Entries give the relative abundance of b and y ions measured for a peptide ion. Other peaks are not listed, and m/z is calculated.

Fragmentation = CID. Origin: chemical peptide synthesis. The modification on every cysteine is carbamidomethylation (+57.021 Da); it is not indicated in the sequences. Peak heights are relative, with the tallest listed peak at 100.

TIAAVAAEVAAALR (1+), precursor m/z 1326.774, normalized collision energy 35
600.383 = 100 "y6"
1041.605 = 33 "y11"
1112.642 = 29 "y12"
897.504 = 27 "b10"
871.500 = 24 "y9"
727.398 = 24 "b8"
1039.578 = 24 "b12"
970.568 = 22 "y10"
800.462 = 21 "y8"
501.314 = 17 "y5"
826.467 = 14 "b9"
1225.726 = 14 "y13"
968.541 = 13 "b11"
729.425 = 9 "y7"
1152.662 = 8 "b13"
430.277 = 8 "y4"
456.282 = 4 "b5"
598.356 = 3 "b7"

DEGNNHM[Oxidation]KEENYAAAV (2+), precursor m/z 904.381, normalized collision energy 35
845.842 = 100 "b15^2"
810.323 = 56 "b14^2"
774.805 = 28 "b13^2"
846.868 = 24 "y15^2"
814.278 = 14 "b7"
739.286 = 13 "b12^2"
782.346 = 9 "y14^2"
1200.459 = 6 "b10"
1314.501 = 6 "b11"
667.243 = 5 "b6"
530.184 = 4 "b5"
942.373 = 3 "b8"
1141.519 = 3 "y10"
1477.565 = 3 "b12"
657.754 = 3 "b11^2"
1071.416 = 2 "b9"
994.484 = 2 "y9"
753.836 = 2 "y13^2"
571.263 = 2 "y10^2"
1278.578 = 2 "y11"
536.212 = 2 "b9^2"
608.304 = 1 "y6"
600.733 = 1 "b10^2"
416.141 = 1 "b4"
494.261 = 1 "y5"
737.346 = 1 "y7"
639.793 = 1 "y11^2"
471.690 = 1 "b8^2"
1548.602 = 1 "b13"
331.198 = 1 "y4"
1619.639 = 1 "b14"
866.389 = 1 "y8"
260.160 = 1 "y3"
1392.621 = 1 "y12"

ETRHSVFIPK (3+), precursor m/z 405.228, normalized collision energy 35
504.318 = 100 "y4"
485.759 = 87 "b8^2"
355.683 = 63 "b6^2"
244.166 = 36 "y2"
429.217 = 31 "b7^2"
534.285 = 29 "b9^2"
387.199 = 29 "b3"
524.258 = 24 "b4"
262.632 = 20 "b4^2"
690.419 = 16 "y6"
603.386 = 16 "y5"
306.148 = 14 "b5^2"
357.250 = 13 "y3"
345.713 = 13 "y6^2"
492.293 = 13 "y8^2"
147.113 = 11 "y1"
611.290 = 6 "b5"
857.426 = 4 "b7"
970.510 = 4 "b8"
252.663 = 4 "y4^2"
302.197 = 4 "y5^2"
710.358 = 3 "b6"
414.242 = 3 "y7^2"
231.098 = 1 "b2"

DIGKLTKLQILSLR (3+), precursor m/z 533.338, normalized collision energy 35
685.448 = 100 "y12^2"
592.890 = 61 "y10^2"
601.403 = 33 "y5"
488.319 = 29 "y4"
729.462 = 18 "y6"
375.235 = 14 "y3"
656.937 = 13 "y11^2"
527.319 = 11 "b5"
842.546 = 10 "y7"
485.824 = 9 "y8^2"
628.366 = 9 "b6"
499.306 = 6 "b9^2"
229.118 = 6 "b2"
756.461 = 6 "b7"
712.448 = 4 "b13^2"
536.348 = 4 "y9^2"
435.276 = 4 "b8^2"
175.119 = 4 "y1"
555.848 = 3 "b10^2"
869.545 = 3 "b8"
414.235 = 3 "b4"
288.203 = 3 "y2"
421.777 = 2 "y7^2"
612.390 = 2 "b11^2"
1071.688 = 2 "y9"
970.641 = 2 "y8"
286.140 = 1 "b3"
655.906 = 1 "b12^2"
365.235 = 1 "y6^2"
997.604 = 1 "b9"
244.663 = 1 "y4^2"
264.163 = 1 "b5^2"
1184.772 = 1 "y10"
301.205 = 1 "y5^2"
188.121 = 1 "y3^2"
1110.688 = 1 "b10"
1223.772 = 1 "b11"

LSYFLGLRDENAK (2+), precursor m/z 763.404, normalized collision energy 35
902.469 = 100 "y8"
1065.573 = 73 "b9"
663.346 = 54 "y11^2"
1015.553 = 41 "y9"
1379.695 = 40 "b12"
706.862 = 38 "y12^2"
732.363 = 37 "y6"
461.235 = 37 "y4"
1308.658 = 28 "b11"
1194.615 = 27 "b10"
581.814 = 21 "y10^2"
1162.621 = 17 "y10"
845.448 = 17 "y7"
950.546 = 16 "b8"
511.255 = 15 "b4"
576.262 = 15 "y5"
332.193 = 12 "y3"
681.361 = 10 "b6"
508.280 = 9 "y9^2"
1325.685 = 9 "y11"
364.187 = 8 "b3"
624.339 = 7 "b5"
690.351 = 6 "b12^2"
654.833 = 5 "b11^2"
533.290 = 3 "b9^2"
451.738 = 2 "y8^2"
1412.717 = 2 "y12"
366.685 = 1 "y6^2"
218.150 = 1 "y2"
475.777 = 1 "b8^2"

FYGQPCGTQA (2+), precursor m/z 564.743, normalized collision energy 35
496.219 = 100 "b4"
536.213 = 63 "y5"
633.266 = 37 "y6"
311.139 = 15 "b2"
368.160 = 8 "b3"
753.302 = 7 "b6"
761.325 = 3 "y7"
818.346 = 2 "y8"
593.272 = 2 "b5"
911.372 = 1 "b8"
981.409 = 1 "y9"
810.324 = 1 "b7"
319.161 = 1 "y3"
218.114 = 1 "y2"
1039.430 = 1 "b9"

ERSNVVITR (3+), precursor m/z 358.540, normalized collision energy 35
389.251 = 100 "y3"
343.185 = 43 "b6^2"
586.294 = 26 "b5"
488.319 = 25 "y4"
244.663 = 13 "y4^2"
276.167 = 13 "y2"
293.651 = 10 "b5^2"
294.197 = 10 "y5^2"
587.388 = 7 "y5"
195.129 = 6 "y3^2"
399.727 = 5 "b7^2"
487.226 = 4 "b4"
175.119 = 3 "y1"
685.363 = 2 "b6"
450.251 = 2 "b8^2"
187.095 = 1 "b3^2"
244.117 = 1 "b4^2"
373.183 = 1 "b3"
394.735 = 1 "y7^2"
143.579 = 1 "b2^2"
351.219 = 1 "y6^2"
701.430 = 1 "y6"

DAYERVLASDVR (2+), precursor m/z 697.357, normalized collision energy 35
1120.527 = 100 "b10"
274.187 = 58 "y2"
639.844 = 37 "y11^2"
1005.500 = 13 "b9"
759.436 = 3 "y7"
458.272 = 3 "y8^2"
660.367 = 3 "y6"
1219.595 = 2 "b11"
547.283 = 2 "y5"
847.431 = 2 "b7"
918.468 = 2 "b8"
635.278 = 1 "b5"
604.325 = 1 "y10^2"
476.246 = 1 "y4"
734.347 = 1 "b6"
459.738 = 1 "b8^2"
389.214 = 1 "y3"
350.135 = 1 "b3"
479.177 = 1 "b4"
503.254 = 1 "b9^2"
610.301 = 1 "b11^2"
522.793 = 1 "y9^2"
424.219 = 1 "b7^2"
560.767 = 1 "b10^2"
915.537 = 1 "y8"
380.222 = 1 "y7^2"
1044.580 = 1 "y9"
1207.643 = 1 "y10"

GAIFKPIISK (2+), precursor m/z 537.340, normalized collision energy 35
473.310 = 100 "y8^2"
557.366 = 94 "y5"
832.529 = 90 "y7"
840.534 = 71 "b8"
685.461 = 64 "y6"
508.829 = 48 "y9^2"
416.768 = 37 "y7^2"
927.566 = 29 "b9"
234.145 = 28 "y2"
242.150 = 28 "b3"
945.613 = 14 "y8"
347.229 = 13 "y3"
727.450 = 13 "b7"
389.218 = 13 "b4"
517.313 = 8 "b5"
464.287 = 8 "b9^2"
343.234 = 5 "y6^2"
460.313 = 3 "y4"
614.366 = 2 "b6"
259.160 = 1 "b5^2"
364.229 = 1 "b7^2"
279.186 = 1 "y5^2"
1016.650 = 1 "y9"

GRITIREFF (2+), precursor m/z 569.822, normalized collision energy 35
413.748 = 100 "b7^2"
487.283 = 82 "b8^2"
925.514 = 78 "y7"
812.430 = 69 "y6"
349.227 = 52 "b6^2"
541.311 = 42 "y8^2"
541.346 = 42 "b5"
711.382 = 26 "y5"
598.298 = 23 "y4"
313.155 = 19 "y2"
214.130 = 19 "b2"
428.262 = 10 "b4"
166.086 = 9 "y1"
327.214 = 6 "b3"
697.447 = 4 "b6"
442.197 = 4 "y3"
973.558 = 4 "b8"
463.261 = 3 "y7^2"
826.489 = 2 "b7"
406.719 = 2 "y6^2"
356.195 = 1 "y5^2"
271.176 = 1 "b5^2"

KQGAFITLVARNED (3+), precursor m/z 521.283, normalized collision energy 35
714.902 = 100 "b13^2"
479.790 = 87 "b9^2"
604.269 = 70 "y5"
703.337 = 43 "y6"
430.255 = 39 "b8^2"
593.359 = 36 "b11^2"
533.231 = 23 "y4"
650.380 = 17 "b12^2"
352.172 = 17 "y6^2"
408.714 = 15 "y7^2"
859.504 = 15 "b8"
746.420 = 15 "b7"
645.372 = 12 "b6"
459.238 = 8 "y8^2"
373.713 = 8 "b7^2"
515.308 = 6 "b10^2"
377.130 = 6 "y3"
816.421 = 6 "y7"
532.288 = 4 "b5"
385.219 = 4 "b4"
717.373 = 4 "y13^2"
302.638 = 2 "y5^2"
917.469 = 2 "y8"
263.087 = 1 "y2"
589.314 = 1 "y10^2"
314.182 = 1 "b3"
958.572 = 1 "b9"
653.344 = 1 "y12^2"
323.190 = 1 "b6^2"
257.161 = 1 "b2"
267.119 = 1 "y4^2"
157.595 = 1 "b3^2"
1030.553 = 1 "y9"

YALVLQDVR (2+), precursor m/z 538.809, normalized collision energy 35
630.357 = 100 "y5"
729.425 = 47 "y6"
842.509 = 43 "y7"
447.260 = 36 "b4"
517.273 = 36 "y4"
348.192 = 30 "b3"
235.108 = 27 "b2"
274.187 = 22 "y2"
421.758 = 20 "y7^2"
803.430 = 18 "b7"
560.344 = 15 "b5"
389.214 = 12 "y3"
688.403 = 7 "b6"
902.498 = 4 "b8"
175.119 = 3 "y1"
913.547 = 3 "y8"
457.277 = 1 "y8^2"
315.682 = 1 "y5^2"
365.216 = 1 "y6^2"
259.140 = 1 "y4^2"

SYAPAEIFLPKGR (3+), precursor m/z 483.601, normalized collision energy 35
564.332 = 100 "y10^2"
599.851 = 90 "y11^2"
251.103 = 22 "b2"
322.140 = 14 "b3"
681.382 = 2 "y12^2"
515.806 = 1 "y9^2"
457.288 = 1 "y4"
419.193 = 1 "b4"
229.148 = 1 "y4^2"
619.272 = 1 "b6"
285.690 = 1 "y5^2"
570.372 = 1 "y5"
609.332 = 1 "b11^2"
717.441 = 1 "y6"
359.224 = 1 "y6^2"
1089.562 = 1 "b10"
879.425 = 1 "b8"
360.235 = 1 "y3"
830.525 = 1 "y7"
732.356 = 1 "b7"
490.230 = 1 "b5"
175.119 = 1 "y1"
992.509 = 1 "b9"
637.843 = 1 "b12^2"

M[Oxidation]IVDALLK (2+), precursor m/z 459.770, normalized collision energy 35
658.413 = 100 "y6"
559.345 = 28 "y5"
659.343 = 25 "b6"
261.127 = 19 "b2"
360.195 = 15 "b3"
444.318 = 7 "y4"
772.427 = 6 "b7"
771.497 = 6 "y7"
260.197 = 5 "y2"
329.710 = 3 "y6^2"
475.222 = 3 "b4"
147.113 = 3 "y1"
373.281 = 3 "y3"
546.259 = 1 "b5"
386.252 = 1 "y7^2"
222.663 = 1 "y4^2"
280.176 = 1 "y5^2"